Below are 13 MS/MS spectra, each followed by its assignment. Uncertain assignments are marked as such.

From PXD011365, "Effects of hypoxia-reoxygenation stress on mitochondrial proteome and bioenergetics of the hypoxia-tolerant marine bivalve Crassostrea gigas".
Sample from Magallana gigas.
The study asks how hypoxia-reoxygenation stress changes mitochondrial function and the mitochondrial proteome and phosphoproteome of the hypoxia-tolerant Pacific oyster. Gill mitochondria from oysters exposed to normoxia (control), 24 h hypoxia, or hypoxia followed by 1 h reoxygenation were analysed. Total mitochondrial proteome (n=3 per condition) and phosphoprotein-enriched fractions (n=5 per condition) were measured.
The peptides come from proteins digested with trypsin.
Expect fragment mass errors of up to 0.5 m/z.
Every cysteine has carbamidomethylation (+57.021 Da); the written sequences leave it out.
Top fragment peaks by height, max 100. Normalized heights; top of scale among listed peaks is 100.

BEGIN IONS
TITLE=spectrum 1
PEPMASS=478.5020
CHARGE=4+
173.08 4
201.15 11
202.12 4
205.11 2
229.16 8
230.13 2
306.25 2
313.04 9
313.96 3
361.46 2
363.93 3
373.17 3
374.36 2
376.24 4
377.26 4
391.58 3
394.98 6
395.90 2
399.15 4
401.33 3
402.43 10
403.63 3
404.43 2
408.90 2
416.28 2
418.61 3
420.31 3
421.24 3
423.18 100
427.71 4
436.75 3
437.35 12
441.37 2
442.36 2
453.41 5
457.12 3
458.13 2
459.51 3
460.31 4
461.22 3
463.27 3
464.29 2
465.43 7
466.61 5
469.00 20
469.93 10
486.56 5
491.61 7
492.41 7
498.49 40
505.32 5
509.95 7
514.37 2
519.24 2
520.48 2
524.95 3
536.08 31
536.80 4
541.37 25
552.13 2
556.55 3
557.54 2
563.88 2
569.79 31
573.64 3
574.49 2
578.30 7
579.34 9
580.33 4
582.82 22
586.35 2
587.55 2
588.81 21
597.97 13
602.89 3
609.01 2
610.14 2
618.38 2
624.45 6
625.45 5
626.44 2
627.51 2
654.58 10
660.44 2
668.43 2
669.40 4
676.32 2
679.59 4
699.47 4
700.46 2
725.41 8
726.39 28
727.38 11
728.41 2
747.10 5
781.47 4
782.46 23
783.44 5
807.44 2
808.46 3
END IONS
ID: FGTLGQLIVHGHDVFDR (99%)
Mass error: -0.5 ppm | Protein's organism: Magallana gigas | Observed mass: 1909.979 Da
Fragment matches:
205.11 b2
423.18 y7²⁺
437.35 y3
498.49 y13³⁺
536.08 y4 or y14³⁺
541.37 y9²⁺
569.79 y15³⁺
588.81 y16³⁺ or y10-H2O²⁺
597.97 y10²⁺
654.58 y11²⁺

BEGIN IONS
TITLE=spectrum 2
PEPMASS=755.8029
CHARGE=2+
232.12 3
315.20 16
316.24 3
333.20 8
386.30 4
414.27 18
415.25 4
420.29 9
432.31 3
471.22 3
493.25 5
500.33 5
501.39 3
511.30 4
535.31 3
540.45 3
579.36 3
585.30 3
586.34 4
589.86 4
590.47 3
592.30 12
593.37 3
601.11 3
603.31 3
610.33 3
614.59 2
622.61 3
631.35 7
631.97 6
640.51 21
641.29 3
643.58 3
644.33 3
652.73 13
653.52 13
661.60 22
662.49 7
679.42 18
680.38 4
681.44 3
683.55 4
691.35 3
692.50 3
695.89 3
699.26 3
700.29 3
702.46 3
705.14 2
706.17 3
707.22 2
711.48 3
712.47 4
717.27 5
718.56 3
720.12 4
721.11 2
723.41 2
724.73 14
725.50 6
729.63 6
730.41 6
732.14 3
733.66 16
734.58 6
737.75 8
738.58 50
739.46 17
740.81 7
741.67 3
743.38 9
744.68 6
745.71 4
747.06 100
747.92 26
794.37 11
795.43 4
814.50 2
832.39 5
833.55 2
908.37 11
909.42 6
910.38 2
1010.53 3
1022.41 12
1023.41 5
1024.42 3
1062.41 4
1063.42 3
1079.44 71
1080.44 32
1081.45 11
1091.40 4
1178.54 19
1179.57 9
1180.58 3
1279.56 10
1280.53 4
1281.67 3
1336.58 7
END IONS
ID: CATVGNNDSGDNMR (99%)
Mass error: -1.6 ppm | Observed mass: 1509.591 Da
Fragment matches:
232.12 b2
315.20 b3-H2O
333.20 b3
414.27 b4-H2O
420.29 y3
432.31 b4
471.22 b5-H2O
535.31 y4
585.30 b6-H2O
586.34 b6-NH3
592.30 y5
593.37 y5 M+1
603.31 b6
640.51 y12²⁺
679.42 y6
680.38 y6 M+1
699.26 b7-H2O
700.29 b7-NH3
717.27 b7
747.06 precursor-H2O²⁺
794.37 y7
795.43 y7 M+1
832.39 b8
833.55 b8 M+1
908.37 y8
909.42 y8 M+1
1022.41 y9
1023.41 y9 M+1
1062.41 y10-NH3
1079.44 y10
1080.44 y10 M+1
1091.40 b11
1178.54 y11
1179.57 y11 M+1
1279.56 y12
1280.53 y12 M+1
1336.58 b13

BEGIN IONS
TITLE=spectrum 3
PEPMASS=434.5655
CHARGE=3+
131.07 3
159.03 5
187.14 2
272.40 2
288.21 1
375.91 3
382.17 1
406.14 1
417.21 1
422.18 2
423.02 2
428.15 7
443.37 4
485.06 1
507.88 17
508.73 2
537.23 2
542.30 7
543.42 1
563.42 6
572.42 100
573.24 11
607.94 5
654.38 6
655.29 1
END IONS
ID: SAEENLDIVRR (99%)
Mass error: +0.9 ppm | Protein's organism: Magallana gigas | Observed mass: 1300.675 Da
Fragment matches:
131.07 a2
159.03 b2
443.37 y7²⁺
507.88 y8²⁺
563.42 y9-H2O²⁺
572.42 y9²⁺
607.94 y10²⁺

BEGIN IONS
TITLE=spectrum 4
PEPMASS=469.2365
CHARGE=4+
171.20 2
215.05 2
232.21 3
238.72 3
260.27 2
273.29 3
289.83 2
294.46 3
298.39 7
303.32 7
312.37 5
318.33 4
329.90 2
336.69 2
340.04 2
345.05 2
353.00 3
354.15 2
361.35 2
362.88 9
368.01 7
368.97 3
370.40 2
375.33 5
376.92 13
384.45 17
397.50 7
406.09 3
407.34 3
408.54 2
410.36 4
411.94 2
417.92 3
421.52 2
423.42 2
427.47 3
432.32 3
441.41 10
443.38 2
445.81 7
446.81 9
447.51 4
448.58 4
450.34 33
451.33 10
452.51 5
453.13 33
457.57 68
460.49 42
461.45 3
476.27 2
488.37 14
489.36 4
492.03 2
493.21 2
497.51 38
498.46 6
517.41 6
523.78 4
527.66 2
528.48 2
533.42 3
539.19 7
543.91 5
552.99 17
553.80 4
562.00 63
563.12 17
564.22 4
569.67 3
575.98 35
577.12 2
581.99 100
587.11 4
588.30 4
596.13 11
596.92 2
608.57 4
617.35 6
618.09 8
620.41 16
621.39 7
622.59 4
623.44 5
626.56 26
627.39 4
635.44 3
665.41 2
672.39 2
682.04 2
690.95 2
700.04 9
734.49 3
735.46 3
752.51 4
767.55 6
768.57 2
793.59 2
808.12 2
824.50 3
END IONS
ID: MKTDFEETVKEELFK (99%)
Mass error: -0.5 ppm | Protein's organism: Magallana gigas | Observed mass: 1872.917 Da
Fragment matches:
376.92 b6²⁺
407.34 y3
441.41 b7²⁺
446.81 y7²⁺
476.27 b4
488.37 y8-H2O²⁺
497.51 y8²⁺
552.99 y9-H2O²⁺
562.00 y9²⁺
581.99 y14³⁺
626.56 y10²⁺
665.41 y5
700.04 y11²⁺
793.59 y6

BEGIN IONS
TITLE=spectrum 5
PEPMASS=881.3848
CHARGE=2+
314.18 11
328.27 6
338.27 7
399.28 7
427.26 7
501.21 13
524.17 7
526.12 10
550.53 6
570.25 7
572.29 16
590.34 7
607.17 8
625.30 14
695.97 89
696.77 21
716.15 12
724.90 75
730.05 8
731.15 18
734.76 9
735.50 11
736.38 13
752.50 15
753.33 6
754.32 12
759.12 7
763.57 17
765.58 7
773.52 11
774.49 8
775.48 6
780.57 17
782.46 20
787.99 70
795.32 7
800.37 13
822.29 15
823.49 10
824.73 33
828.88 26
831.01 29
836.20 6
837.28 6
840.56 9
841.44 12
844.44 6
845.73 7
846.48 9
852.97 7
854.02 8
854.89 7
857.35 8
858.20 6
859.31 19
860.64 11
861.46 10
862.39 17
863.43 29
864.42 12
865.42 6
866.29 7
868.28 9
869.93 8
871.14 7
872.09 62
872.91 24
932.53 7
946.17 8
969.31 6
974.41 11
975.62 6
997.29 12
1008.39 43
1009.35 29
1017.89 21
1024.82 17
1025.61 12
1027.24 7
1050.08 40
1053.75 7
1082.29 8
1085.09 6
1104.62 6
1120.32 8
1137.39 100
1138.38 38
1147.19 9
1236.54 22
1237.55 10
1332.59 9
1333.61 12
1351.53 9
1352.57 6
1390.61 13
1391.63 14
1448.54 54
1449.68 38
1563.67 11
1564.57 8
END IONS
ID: TPDPDVEEGSYAYYR (99%)
Mass error: +1.2 ppm | Observed mass: 1760.755 Da
Fragment matches:
314.18 b3
338.27 y2
501.21 y3
526.12 b5
572.29 y4
607.17 b6-H2O
625.30 b6
724.90 y12²⁺
735.50 y5
736.38 b7-H2O
754.32 b7
782.46 y13²⁺
822.29 y6
831.01 y14²⁺
862.39 y7-NH3
872.09 precursor-H2O²⁺
1008.39 y8
1027.24 b10
1120.32 y9-NH3
1137.39 y9
1138.38 y9 M+1
1236.54 y10
1237.55 y10 M+1
1333.61 y11-H2O
1351.53 y11
1352.57 y11 M+1
1448.54 y12
1449.68 y12 M+1
1563.67 y13
1564.57 y13 M+1

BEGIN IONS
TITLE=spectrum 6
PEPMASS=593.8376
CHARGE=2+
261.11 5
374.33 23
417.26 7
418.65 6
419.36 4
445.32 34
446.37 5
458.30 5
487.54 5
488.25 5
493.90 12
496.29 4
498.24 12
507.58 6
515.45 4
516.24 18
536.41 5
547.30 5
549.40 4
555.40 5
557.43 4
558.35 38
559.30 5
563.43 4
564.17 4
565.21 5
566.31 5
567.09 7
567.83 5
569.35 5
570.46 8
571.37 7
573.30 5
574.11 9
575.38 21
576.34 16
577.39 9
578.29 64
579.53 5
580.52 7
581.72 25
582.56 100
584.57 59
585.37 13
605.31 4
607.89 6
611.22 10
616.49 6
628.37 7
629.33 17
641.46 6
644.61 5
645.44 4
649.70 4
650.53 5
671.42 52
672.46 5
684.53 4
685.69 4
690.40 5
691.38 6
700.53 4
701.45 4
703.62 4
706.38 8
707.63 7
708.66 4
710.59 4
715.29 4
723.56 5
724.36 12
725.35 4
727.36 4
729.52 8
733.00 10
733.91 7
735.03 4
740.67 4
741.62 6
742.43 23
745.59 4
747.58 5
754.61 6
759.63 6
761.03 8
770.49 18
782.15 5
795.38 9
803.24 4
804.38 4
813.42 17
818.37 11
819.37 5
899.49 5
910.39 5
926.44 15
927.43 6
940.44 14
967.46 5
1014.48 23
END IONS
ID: TADEVLLANLK (99%)
Mass error: +0.1 ppm | Protein's organism: Magallana gigas | Observed mass: 1185.661 Da
Fragment matches:
374.33 y3
417.26 b4
445.32 y4
446.37 y4 M+1
498.24 b5-H2O
516.24 b5
558.35 y5
559.30 y5 M+1
584.57 precursor-H2O²⁺
611.22 b6-H2O
629.33 b6
671.42 y6
672.46 y6 M+1
724.36 b7-H2O
725.35 b7-H2O M+1
742.43 b7
770.49 y7
795.38 b8-H2O
813.42 b8
1014.48 y9

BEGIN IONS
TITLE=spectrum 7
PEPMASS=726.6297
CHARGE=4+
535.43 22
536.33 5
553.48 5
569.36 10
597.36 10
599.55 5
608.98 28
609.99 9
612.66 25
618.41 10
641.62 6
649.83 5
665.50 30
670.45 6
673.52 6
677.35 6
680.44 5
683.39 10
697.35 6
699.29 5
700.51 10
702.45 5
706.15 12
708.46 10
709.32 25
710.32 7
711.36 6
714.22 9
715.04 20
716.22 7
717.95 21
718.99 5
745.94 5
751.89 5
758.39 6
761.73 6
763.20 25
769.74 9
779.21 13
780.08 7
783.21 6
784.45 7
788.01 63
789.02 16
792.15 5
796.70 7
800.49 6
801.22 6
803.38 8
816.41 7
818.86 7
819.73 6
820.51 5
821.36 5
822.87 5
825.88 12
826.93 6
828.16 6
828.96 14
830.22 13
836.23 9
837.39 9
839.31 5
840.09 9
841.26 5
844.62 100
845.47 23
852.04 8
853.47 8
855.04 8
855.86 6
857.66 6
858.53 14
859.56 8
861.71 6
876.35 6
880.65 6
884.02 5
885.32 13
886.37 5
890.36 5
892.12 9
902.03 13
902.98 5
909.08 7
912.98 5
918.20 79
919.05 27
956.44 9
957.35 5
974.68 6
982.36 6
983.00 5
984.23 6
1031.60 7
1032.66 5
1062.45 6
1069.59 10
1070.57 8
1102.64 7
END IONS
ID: LRIDVPFDIFIEPLNPDKYPEMNK (90%)
Mass error: -1.4 ppm | Observed mass: 2902.490 Da
Fragment matches:
535.43 b9²⁺
597.36 b5
608.98 b10²⁺
618.41 y5 or y10²⁺
665.50 b11²⁺
788.01 y13²⁺
844.62 y14²⁺
892.12 b15²⁺
918.20 y15²⁺
956.44 b8
957.35 b8 M+1
1069.59 b9
1070.57 b9 M+1

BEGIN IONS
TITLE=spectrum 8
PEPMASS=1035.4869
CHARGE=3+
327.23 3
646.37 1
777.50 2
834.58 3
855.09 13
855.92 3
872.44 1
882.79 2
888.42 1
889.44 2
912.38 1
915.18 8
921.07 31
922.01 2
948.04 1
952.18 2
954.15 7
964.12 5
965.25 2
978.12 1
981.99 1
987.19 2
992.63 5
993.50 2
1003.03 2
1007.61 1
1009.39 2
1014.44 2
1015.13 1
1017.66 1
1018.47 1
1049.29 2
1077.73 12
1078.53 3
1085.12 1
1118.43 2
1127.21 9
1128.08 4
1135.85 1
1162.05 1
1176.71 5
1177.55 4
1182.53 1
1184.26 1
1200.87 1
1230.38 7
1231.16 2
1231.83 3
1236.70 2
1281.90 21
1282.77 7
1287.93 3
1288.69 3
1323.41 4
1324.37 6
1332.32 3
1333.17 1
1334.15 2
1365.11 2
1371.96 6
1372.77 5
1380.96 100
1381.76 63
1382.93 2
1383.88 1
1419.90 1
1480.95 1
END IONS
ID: SGTVPTPLVVGLGSACEVAMQEMEYDHAR (90%)
Mass error: -0.8 ppm | Protein's organism: Magallana gigas | Observed mass: 3103.439 Da
Fragment matches:
327.23 b4-H2O
834.58 b9-H2O
855.09 y23³⁺
915.18 y25-H2O³⁺ or y25-NH3³⁺
992.63 y17²⁺
1077.73 y19²⁺
1127.21 y20²⁺
1176.71 y21²⁺
1281.90 y23²⁺
1332.32 y24²⁺
1380.96 y25²⁺

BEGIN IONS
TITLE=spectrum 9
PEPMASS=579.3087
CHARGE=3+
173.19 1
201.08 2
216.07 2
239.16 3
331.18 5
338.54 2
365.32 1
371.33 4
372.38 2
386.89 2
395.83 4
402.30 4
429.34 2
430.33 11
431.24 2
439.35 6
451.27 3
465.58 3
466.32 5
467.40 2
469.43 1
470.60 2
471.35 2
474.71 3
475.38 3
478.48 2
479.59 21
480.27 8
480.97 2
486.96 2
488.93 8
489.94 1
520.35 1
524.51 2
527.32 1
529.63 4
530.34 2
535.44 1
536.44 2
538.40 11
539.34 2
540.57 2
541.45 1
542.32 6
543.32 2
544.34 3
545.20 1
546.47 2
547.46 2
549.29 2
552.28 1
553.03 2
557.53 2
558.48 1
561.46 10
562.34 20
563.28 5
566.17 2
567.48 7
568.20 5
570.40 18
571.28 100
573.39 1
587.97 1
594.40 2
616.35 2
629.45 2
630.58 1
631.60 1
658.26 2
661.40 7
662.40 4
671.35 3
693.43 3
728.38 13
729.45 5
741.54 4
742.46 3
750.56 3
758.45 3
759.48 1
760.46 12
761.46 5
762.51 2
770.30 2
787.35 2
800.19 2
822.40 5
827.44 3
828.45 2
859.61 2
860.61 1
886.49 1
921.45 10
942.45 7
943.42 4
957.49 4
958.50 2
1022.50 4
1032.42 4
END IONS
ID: HVQSHSNSVVVSLQSK (99%)
Mass error: +1.7 ppm | Observed mass: 1734.904 Da
Fragment matches:
430.33 y8²⁺ or b8-H2O²⁺
439.35 b8²⁺
475.38 y4
479.59 b9-H2O²⁺
488.93 b9²⁺
538.40 b10²⁺
544.34 y5-H2O
562.34 y5
563.28 y5 M+1
571.28 b5-H2O
661.40 y6
662.40 y6 M+1
750.56 y14²⁺
760.46 y7
761.46 y7 M+1
859.61 y8
860.61 y8 M+1

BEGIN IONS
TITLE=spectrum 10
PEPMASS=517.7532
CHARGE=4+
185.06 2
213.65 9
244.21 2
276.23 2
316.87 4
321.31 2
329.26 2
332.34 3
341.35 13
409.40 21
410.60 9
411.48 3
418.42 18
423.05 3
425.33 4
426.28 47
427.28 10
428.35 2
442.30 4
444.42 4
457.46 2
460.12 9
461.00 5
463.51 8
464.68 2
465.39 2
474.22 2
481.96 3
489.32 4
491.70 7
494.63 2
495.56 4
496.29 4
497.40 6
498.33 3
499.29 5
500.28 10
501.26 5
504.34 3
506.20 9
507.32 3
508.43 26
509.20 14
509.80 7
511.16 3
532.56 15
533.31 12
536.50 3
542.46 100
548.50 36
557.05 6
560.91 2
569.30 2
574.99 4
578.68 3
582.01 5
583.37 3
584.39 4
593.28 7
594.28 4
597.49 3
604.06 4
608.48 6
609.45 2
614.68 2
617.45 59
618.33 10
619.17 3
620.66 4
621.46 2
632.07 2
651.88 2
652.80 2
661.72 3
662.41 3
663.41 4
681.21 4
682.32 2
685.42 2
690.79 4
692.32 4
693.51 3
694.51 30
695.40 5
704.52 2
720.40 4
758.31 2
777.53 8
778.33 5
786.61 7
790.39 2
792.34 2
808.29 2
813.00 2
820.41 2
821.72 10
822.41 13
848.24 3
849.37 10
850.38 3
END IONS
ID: KMNDM[Oxidation]GDKPSLPGPSAPGPR (70%); or KM[Oxidation]NDMGDKPSLPGPSAPGPR (30%)
Positional isomers that this scan does not fully resolve.
Protein's organism: Magallana gigas | Observed mass: 2066.984 Da
Fragment matches under the best match:
213.65 y4²⁺
329.26 y3
341.35 y7²⁺
418.42 y9²⁺
426.28 y4
427.28 y4 M+1
489.32 b4
548.50 b16³⁺
584.39 y6
617.45 b11²⁺
694.51 b13²⁺
808.29 b7
821.72 b16²⁺

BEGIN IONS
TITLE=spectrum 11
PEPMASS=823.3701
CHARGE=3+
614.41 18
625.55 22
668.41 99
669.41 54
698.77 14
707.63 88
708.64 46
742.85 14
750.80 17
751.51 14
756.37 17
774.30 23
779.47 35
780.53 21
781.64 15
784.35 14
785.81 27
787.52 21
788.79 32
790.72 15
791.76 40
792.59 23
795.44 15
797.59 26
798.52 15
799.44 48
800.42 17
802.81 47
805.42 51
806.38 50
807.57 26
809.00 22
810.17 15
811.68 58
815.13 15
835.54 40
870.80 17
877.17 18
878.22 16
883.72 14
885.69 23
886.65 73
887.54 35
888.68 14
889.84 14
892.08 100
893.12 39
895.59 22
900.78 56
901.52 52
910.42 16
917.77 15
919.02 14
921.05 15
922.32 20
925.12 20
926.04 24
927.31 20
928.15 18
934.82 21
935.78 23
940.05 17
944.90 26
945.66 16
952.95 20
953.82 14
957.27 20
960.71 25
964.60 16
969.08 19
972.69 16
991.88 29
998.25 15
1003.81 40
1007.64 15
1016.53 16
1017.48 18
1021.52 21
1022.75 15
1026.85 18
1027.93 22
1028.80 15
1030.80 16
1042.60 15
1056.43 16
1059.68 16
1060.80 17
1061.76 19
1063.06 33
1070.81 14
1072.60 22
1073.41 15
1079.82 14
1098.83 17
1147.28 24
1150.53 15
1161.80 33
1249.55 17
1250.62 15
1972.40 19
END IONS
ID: AGTVWVNCFDVFDASMPFGGYK (99%)
Mass error: -3.7 ppm | Observed mass: 2467.088 Da
Fragment matches:
614.41 b6
625.55 b11²⁺
668.41 y6
669.41 y6 M+1
698.77 b12²⁺
756.37 b13²⁺
791.76 b14²⁺
799.44 y7
800.42 y7 M+1
835.54 b15²⁺
870.80 y15²⁺
886.65 y8
887.54 y8 M+1
892.08 b16-H2O²⁺
900.78 b16²⁺
1017.48 b9-H2O
1070.81 y18²⁺
1072.60 y10
1073.41 y10 M+1
1150.53 b10
1161.80 b21²⁺
1249.55 b11
1250.62 b11 M+1

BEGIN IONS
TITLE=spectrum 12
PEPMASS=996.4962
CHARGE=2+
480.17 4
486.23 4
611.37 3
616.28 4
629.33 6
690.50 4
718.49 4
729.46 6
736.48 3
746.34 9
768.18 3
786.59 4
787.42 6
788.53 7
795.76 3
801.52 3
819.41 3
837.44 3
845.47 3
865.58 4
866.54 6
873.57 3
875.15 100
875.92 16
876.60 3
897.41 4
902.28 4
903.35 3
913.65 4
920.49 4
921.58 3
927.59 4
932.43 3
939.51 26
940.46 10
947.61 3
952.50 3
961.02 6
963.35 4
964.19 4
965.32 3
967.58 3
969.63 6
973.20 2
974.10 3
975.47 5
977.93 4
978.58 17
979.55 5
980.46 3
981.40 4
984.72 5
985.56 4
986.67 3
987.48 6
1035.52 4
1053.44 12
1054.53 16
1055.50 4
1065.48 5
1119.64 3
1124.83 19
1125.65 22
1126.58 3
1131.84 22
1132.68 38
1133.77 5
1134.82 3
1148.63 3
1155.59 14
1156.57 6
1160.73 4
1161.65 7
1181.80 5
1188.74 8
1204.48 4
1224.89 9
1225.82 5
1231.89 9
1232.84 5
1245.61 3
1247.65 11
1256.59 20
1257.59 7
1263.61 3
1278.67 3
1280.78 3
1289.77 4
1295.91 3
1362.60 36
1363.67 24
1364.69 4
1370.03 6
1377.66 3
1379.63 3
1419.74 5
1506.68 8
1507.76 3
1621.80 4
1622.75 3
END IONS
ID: LGSLDSYTTDPILEENPK (99%)
Mass error: +2.2 ppm | Observed mass: 1990.978 Da
Fragment matches:
486.23 b5
616.28 y5
729.46 y6
736.48 b7
819.41 b8-H2O
837.44 b8
920.49 b9-H2O
939.51 y8
940.46 y8 M+1
1035.52 b10-H2O
1053.44 b10
1054.53 y9
1055.50 y9 M+1
1155.59 y10
1156.57 y10 M+1
1245.61 b12-H2O
1256.59 y11
1257.59 y11 M+1
1263.61 b12
1419.74 y12
1506.68 y13
1507.76 y13 M+1
1621.80 y14
1622.75 y14 M+1

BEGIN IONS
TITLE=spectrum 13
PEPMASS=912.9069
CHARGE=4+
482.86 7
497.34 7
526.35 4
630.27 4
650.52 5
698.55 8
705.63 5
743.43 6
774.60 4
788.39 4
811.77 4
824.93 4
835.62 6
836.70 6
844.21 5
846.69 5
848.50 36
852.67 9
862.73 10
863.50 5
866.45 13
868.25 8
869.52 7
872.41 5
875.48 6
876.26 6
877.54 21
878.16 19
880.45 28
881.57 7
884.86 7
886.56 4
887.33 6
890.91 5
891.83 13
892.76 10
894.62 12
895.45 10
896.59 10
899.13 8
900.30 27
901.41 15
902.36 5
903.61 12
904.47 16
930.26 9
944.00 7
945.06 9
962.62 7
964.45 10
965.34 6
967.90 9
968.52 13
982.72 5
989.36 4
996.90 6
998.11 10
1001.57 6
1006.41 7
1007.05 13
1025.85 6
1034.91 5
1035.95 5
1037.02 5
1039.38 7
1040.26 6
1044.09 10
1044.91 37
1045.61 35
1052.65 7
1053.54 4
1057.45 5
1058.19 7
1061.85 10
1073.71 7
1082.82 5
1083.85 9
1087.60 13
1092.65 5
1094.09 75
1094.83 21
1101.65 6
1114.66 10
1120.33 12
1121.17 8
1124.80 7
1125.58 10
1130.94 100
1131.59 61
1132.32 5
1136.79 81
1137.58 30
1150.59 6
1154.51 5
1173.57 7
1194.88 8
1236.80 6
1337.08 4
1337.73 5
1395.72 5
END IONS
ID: IQQFDDNDSDEDIWEEKEITFSPNAQQHNR (99%)
Mass error: -1.4 ppm | Observed mass: 3647.598 Da
Fragment matches:
900.30 y15²⁺
930.26 y23³⁺
964.45 y8
965.34 y8 M+1
1044.91 y26³⁺
1094.09 y27³⁺
1136.79 y28³⁺
1337.08 y22²⁺